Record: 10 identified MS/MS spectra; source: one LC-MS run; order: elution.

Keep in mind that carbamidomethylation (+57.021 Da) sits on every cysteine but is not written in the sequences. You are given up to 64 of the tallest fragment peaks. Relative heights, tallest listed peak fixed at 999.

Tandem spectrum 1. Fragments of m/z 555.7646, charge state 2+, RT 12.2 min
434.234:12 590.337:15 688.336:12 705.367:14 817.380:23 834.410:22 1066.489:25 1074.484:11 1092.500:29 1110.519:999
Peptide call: FEEDRGTTR
Assignment confidence: probable
Fragment ions: y4 (434.234), y5 (590.337), y6 (705.367), y7 (834.410), y6-NH3 (688.336), y7-NH3 (817.380), precursor (1110.519)

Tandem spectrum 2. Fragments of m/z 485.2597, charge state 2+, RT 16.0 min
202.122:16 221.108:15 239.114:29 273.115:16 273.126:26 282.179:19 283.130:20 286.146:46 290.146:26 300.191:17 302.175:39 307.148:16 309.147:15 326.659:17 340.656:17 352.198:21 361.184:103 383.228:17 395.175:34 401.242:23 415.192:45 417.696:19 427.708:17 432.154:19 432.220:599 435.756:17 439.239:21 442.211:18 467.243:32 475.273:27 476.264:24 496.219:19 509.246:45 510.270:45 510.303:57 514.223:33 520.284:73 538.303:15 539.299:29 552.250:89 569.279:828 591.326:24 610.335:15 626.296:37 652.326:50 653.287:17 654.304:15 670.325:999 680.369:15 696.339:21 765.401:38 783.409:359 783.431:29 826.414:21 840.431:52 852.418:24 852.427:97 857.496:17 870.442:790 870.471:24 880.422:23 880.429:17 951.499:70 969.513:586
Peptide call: VSLTHAADR
Assignment confidence: secure
Fragment ions: y2 (290.146), y3 (361.184), y4 (432.220), y5 (569.279), y6 (670.325), y7 (783.409), y8 (870.442), b3 (300.191), b4 (401.242), b5 (538.303), b7 (680.369), y2-NH3 (273.115), y4-NH3 (415.192), y5-NH3 (552.250), y6-H2O++ (326.659), y7-H2O (765.401), y8-H2O (852.427), b3-H2O (282.179), b4-H2O (383.228), b5-H2O (520.284), b6-H2O (591.326), a5 (510.303), precursor (969.513), int. TH (239.114), int. LTH (352.198)

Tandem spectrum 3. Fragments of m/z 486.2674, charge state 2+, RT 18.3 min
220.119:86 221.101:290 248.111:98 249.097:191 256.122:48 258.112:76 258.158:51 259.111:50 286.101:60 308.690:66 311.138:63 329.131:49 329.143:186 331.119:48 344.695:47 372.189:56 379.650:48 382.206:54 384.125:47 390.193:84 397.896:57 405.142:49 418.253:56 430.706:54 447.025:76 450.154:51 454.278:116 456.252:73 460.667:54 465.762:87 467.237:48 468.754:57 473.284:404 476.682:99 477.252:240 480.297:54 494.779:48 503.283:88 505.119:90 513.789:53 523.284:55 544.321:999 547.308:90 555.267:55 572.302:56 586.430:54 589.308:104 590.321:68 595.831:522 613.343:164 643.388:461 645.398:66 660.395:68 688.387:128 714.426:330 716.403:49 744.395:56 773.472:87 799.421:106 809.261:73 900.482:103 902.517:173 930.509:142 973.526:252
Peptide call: AGEAVAQAVR
Assignment confidence: secure
Fragment ions: y4 (473.284), y5 (544.321), y6 (643.388), y7 (714.426), y9 (900.482), b3 (258.112), b4 (329.143), y4-NH3 (456.252), b4-H2O (311.138)

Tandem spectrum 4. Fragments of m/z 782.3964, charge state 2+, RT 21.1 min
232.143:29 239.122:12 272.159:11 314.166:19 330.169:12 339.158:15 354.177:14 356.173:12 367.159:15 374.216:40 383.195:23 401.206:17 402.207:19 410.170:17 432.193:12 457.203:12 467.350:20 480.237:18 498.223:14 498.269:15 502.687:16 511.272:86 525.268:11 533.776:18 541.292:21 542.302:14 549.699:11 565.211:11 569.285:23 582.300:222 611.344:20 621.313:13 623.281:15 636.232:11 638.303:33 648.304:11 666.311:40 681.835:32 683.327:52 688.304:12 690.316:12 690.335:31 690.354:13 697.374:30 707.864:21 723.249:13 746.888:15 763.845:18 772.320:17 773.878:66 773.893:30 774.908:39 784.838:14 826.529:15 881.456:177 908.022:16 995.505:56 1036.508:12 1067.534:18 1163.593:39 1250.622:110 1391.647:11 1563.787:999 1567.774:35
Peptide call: ALESPANPSSVHAAGR
Assignment confidence: secure
Fragment ions: y2 (232.143), y4 (374.216), y5 (511.272), y7 (697.374), y9 (881.456), y10 (995.505), y11++ (533.776), y12 (1163.593), y12++ (582.300), y13 (1250.622), y14++ (690.335), y15++ (746.888), b3 (314.166), b4 (401.206), b6 (569.285), b7 (683.327), y11-NH3++ (525.268), y14-NH3++ (681.835), b4-H2O (383.195), b5-H2O (480.237), b7-NH3 (666.311), b11-NH3 (1036.508), precursor-NH3++ (773.878), precursor (1563.787), int. LES (330.169)

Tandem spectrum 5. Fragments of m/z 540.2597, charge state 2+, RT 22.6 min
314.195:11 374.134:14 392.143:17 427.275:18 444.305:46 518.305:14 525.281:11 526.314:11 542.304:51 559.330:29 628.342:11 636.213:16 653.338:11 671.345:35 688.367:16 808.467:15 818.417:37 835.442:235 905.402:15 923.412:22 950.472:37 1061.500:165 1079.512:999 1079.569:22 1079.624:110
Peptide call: EDFEDLRR
Assignment confidence: secure
Fragment ions: y3 (444.305), y4 (559.330), y5 (688.367), y6 (835.442), y7 (950.472), b3 (392.143), b5 (636.213), b7 (905.402), y2-NH3 (314.195), y3-NH3 (427.275), y4-NH3 (542.304), y5-NH3 (671.345), y6-NH3 (818.417), b3-H2O (374.134), precursor (1079.512)

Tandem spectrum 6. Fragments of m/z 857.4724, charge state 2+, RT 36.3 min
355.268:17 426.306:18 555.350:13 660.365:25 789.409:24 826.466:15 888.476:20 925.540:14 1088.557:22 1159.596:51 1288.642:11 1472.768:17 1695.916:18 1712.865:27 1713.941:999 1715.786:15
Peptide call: KLLAEAEAVEAETALR
Assignment confidence: secure
Fragment ions: y6 (660.365), y7 (789.409), y8 (888.476), y10 (1088.557), y11 (1159.596), y12 (1288.642), y14 (1472.768), b3 (355.268), b4 (426.306), b5 (555.350), b8 (826.466), b9 (925.540), precursor (1713.941)

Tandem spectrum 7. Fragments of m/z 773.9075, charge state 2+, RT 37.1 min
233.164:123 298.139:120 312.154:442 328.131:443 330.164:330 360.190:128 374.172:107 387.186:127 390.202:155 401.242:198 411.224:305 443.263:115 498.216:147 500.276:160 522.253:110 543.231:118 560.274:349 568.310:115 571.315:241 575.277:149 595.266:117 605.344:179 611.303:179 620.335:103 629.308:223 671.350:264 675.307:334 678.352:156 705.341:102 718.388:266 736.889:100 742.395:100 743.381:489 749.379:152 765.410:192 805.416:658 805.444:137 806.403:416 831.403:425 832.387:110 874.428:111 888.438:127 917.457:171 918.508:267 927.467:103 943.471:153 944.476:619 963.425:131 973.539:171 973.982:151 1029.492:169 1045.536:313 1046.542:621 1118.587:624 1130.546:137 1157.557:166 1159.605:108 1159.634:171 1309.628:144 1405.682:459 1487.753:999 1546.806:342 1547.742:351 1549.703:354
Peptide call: LDTVAELSFQAGPAK
Assignment confidence: secure
Fragment ions: y5 (443.263), y6 (571.315), y7 (718.388), y8 (805.416), y9 (918.508), y11 (1118.587), b3 (330.164), b5 (500.276), b6 (629.308), b7 (742.395), b3-H2O (312.154), b4-H2O (411.224), b6-H2O (611.303), precursor-NH3++ (765.410), precursor (1546.806), int. DTVA (387.186)

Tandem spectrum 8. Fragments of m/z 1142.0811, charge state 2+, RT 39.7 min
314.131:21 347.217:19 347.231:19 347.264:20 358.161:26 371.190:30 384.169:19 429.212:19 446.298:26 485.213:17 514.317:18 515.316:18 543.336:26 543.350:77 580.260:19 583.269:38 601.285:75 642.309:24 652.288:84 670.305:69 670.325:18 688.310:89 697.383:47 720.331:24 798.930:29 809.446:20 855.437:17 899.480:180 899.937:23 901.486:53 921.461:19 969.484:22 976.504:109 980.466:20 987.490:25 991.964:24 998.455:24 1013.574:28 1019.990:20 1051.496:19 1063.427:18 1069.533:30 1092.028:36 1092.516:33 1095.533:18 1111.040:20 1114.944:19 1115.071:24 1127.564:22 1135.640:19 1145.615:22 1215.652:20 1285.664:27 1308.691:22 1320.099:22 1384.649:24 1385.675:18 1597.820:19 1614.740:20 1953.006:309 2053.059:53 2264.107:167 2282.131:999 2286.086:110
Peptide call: ETTPATSPNVAAMLPGSDPVLSK
Assignment confidence: probable
Fragment ions: y3 (347.231), y4 (446.298), y5 (543.350), y9 (899.480), y13 (1285.664), y20++ (976.504), y21 (2053.059), b6 (601.285), b7 (688.310), b11 (1069.533), b3-H2O (314.131), b6-H2O (583.269), b7-H2O (670.305), b10-H2O (980.466), b11-H2O (1051.496), int. TTPA (371.190)

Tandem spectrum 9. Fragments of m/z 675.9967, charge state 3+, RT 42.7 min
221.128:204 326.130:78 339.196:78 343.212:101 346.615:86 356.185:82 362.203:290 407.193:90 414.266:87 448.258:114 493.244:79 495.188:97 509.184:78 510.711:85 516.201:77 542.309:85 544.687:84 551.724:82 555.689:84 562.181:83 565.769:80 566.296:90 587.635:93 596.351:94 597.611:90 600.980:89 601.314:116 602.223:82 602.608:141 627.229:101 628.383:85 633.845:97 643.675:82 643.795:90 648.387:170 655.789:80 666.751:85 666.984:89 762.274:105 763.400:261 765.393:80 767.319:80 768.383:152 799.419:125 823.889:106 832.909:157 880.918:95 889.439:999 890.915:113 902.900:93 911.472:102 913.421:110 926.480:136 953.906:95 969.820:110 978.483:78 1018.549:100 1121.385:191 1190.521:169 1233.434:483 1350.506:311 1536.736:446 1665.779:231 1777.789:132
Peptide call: TFIEWDKDDIDSLGLMK
Assignment confidence: probable
Fragment ions: y4 (448.258), y6 (648.387), y7 (763.400), y13++ (768.383), y14++ (832.909), y15++ (889.439), b3 (362.203), y14-H2O++ (823.889), y15-NH3++ (880.918), a2 (221.128)

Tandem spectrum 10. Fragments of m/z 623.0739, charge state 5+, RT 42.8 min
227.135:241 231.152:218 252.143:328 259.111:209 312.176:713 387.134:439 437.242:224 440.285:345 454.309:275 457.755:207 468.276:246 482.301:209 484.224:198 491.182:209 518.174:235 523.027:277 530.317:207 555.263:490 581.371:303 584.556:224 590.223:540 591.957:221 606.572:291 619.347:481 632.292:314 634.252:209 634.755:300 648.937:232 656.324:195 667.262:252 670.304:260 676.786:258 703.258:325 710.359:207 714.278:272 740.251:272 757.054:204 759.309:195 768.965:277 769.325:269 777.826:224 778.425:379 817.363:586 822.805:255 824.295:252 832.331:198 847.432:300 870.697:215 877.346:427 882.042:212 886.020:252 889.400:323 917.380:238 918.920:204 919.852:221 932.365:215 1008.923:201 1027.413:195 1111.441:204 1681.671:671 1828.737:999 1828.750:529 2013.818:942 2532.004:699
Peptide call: TGVPILPECMANFECETHHAFDAGDHR
Assignment confidence: probable
Fragment ions: y2 (312.176), y4 (484.224), y5 (555.263), y7 (817.363), y11++ (632.292), y14 (1681.671), y15 (1828.750), y17 (2013.818), y19+++ (768.965), y22+++ (882.042), b5 (468.276), b6 (581.371), y14-H2O++ (832.331), a5 (440.285), int. PEC (387.134), int. PECM (518.174)

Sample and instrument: The sample was sourced from Caulobacter vibrioides NA1000. The sample: strain: NA1000; material: whole cells. Digestion protease: trypsin. Data acquired on timsTOF Pro.